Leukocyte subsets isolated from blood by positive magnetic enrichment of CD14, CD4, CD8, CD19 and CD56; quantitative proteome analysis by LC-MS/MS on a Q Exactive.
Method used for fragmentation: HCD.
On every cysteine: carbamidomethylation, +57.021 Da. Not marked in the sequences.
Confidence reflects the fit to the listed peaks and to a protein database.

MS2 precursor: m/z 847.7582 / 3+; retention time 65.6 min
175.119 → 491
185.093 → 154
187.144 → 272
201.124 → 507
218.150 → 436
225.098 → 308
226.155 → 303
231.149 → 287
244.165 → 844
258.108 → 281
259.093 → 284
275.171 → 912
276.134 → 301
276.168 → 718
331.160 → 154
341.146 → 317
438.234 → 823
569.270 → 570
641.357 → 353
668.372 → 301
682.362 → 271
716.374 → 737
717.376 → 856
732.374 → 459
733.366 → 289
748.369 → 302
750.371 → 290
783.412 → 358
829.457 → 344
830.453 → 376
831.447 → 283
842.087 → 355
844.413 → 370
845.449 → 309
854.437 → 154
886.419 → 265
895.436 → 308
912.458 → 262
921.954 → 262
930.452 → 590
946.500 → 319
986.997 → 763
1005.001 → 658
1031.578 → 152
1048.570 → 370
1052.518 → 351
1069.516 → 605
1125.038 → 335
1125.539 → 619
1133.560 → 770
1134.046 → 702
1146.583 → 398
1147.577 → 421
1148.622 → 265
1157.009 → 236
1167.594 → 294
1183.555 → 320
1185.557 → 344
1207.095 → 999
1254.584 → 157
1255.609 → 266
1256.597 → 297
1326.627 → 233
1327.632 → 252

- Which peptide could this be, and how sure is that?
  KFQEGQEEERLALETALMYGAK (near certain, 99%)

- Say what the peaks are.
  y21 2+: 1207.095
y3: 275.171
y4: 438.234
y20 2+: 1133.560
b17 2+: 986.997
b2: 276.168
b19 2+: 1134.046
y18 2+: 1005.001
b19-NH3 2+: 1125.539
y19 2+: 1069.516
b16 2+: 930.452
y5: 569.270
y2-NH3: 201.124
y2: 218.150
b14 2+: 844.413
y14 2+: 783.412
parent-NH3 3+: 842.087
b18 2+: 1052.518
b19-H2O 2+: 1125.038
int(FQ): 276.134
y11: 1167.594
int(EE): 259.093
int(QE): 258.108
y6: 682.362
b15-NH3 2+: 886.419
y16 2+: 912.458
b16-NH3 2+: 921.954
y8: 854.437